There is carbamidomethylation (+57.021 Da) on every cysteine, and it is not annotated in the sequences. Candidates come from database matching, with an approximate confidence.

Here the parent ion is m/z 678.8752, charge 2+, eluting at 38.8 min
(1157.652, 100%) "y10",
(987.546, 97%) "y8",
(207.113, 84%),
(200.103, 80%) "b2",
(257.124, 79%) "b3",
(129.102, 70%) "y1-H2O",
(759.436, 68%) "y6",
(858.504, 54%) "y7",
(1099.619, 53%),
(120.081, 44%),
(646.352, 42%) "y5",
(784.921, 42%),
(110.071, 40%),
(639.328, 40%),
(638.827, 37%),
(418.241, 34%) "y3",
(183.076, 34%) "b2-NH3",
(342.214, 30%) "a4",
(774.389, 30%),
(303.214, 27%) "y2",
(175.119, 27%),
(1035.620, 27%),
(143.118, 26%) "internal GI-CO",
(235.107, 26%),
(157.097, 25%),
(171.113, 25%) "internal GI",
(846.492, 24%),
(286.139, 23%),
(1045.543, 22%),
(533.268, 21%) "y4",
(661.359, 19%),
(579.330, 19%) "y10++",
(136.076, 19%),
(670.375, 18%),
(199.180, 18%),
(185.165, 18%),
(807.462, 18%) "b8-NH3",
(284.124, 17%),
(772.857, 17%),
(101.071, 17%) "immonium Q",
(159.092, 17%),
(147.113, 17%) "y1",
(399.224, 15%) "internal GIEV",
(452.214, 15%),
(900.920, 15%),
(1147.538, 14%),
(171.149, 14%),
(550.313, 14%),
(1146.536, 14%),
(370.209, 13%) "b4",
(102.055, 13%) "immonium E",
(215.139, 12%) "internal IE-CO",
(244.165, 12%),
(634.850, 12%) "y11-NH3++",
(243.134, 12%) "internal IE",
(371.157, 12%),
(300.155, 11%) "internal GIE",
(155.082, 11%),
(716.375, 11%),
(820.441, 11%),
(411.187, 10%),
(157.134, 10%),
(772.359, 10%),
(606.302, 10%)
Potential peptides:
* AQGIEVLLDDRK (almost certain)
Modified residues: none; Formula: C58H101N17O20; Error: -3.7 ppm; Intensity explained: 52%; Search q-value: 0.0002; Observed mass: 1355.736 Da; Residues whose order the peaks leave open: A1-Q2

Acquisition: Cleavage enzyme: trypsin. Setup: Orbitrap Exploris 480, HCD.